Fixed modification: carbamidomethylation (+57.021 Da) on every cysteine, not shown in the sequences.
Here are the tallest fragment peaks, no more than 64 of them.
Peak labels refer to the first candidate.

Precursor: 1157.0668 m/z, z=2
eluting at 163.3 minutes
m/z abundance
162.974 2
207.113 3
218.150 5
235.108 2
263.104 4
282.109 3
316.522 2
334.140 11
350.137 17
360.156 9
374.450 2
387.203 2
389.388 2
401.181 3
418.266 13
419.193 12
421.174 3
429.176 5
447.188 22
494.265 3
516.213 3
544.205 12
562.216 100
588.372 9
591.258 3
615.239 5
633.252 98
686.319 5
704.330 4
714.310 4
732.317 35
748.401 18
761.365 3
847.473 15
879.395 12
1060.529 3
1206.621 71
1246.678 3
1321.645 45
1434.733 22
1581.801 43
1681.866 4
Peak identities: 218.150 (y2), 418.266 (y4), 588.372 (y6), 748.401 (y7), 847.473 (y8), 1206.621 (y11), 1321.645 (y12), 1434.733 (y13), 1581.801 (y14), 447.188 (b4), 562.216 (b5), 633.252 (b6), 732.317 (b7), 879.395 (b8), 282.109 (b3-18), 429.176 (b4-18), 544.205 (b5-18), 615.239 (b6-18), 714.310 (b7-18), 419.193 (a4), 704.330 (a7), 207.113 (SF-28 internal), 235.108 (SF internal), 263.104 (FD internal), 334.140 (FDA internal), 350.137 (SFD internal), 360.156 (DPF internal), 421.174 (SFDA internal)
Proposed sequence: [-17.0265]-QTSFDAVFLDPFDVCGLTVAK, 0.99
PTMs: cyclisation to pyroglutamate on the N-terminus | Molecular formula: C106H157N23O33S | Mass error: +6.7 ppm | Matched intensity: 94% | Backbone bonds with an ion: 12 of 20 | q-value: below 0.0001 | Protein match: UDP-glucuronosyltransferase 1A7 (Ugt1a7, Q6ZQM8) | Residues: 140-160 | Species: Mus musculus | Order not shown by the fragments: Q1-F4, P11-D13, G16-L17, T18-V19, A20-K21

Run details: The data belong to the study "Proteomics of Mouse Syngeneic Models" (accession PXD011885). Sample species: Mus musculus. Experimental condition: strain: RENCA; tumor type: renal cancer; extract: membrane-enriched fraction. Enzyme: trypsin. The spectra come from Q Exactive, and fragmentation was by HCD.